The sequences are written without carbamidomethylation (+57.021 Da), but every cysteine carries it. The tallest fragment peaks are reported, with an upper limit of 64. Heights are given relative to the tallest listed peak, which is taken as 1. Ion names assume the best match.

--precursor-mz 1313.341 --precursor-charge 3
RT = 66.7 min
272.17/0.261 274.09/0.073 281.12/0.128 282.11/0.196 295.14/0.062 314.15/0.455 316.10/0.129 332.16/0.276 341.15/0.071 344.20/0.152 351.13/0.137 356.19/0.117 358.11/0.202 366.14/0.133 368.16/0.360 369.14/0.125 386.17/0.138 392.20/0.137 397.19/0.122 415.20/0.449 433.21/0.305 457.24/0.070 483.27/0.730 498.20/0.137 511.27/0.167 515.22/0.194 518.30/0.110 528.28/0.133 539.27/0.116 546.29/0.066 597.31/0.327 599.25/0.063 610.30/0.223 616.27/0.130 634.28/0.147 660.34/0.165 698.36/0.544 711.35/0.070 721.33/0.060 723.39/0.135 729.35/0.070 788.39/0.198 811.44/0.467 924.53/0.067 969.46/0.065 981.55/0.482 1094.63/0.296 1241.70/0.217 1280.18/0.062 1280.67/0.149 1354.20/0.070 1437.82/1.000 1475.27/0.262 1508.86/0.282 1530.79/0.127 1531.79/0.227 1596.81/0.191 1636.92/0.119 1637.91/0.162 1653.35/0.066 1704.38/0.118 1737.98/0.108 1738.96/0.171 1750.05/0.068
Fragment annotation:
272.17 → y2 +PR
483.27 → y4 +PN
597.31 → y5 +N
698.36 → y6 +T
811.44 → y7 +I
924.53 → y8 +I
981.55 → y9 +G
1094.63 → y10 +L
1241.70 → y11 +F
1437.82 → y13 +PV
1508.86 → y14 +A
1636.92 → y15 +Q
1737.98 → y16 +T
1475.27 → y26++
386.17 → b4
634.28 → b6 +FT
1530.79 → y27-NH3++
281.12 → b3-H2O
282.11 → b3-NH3
368.16 → b4-H2O
369.14 → b4-NH3
515.22 → b5-H2O
616.27 → b6-H2O
729.35 → b7-H2O
295.14 → int FF
314.15 → int PSF-H2O
332.16 → int PSF
344.20 → int PVF
356.19 → int LNQ
392.20 → int PFF
433.21 → int PSFT
457.24 → int TLNQ
539.27 → int PFFF
546.29 → int PSFTL
610.30 → int PFFFA
660.34 → int PSFTLN
723.39 → int PFFFAL
1637.91 → y15 iso1
1738.96 → y16 iso1
Best hit: SNPSFTLNQPFFFALMDDKTQAPVFLGIITNPNPR 0.90
Modifications: none
Molecular formula: C182H273N45O51S
Theoretical neutral mass: 3936.9873 Da
Neutral mass: 3937.001 Da
Residues the ladder does not order: S1-S4, F5-T6, L7-Q9, P10-K19, P23-V24, P32-N33, P34-R35

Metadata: The digesting enzyme was trypsin. Acquisition details: instrument Q Exactive, fragmentation HCD.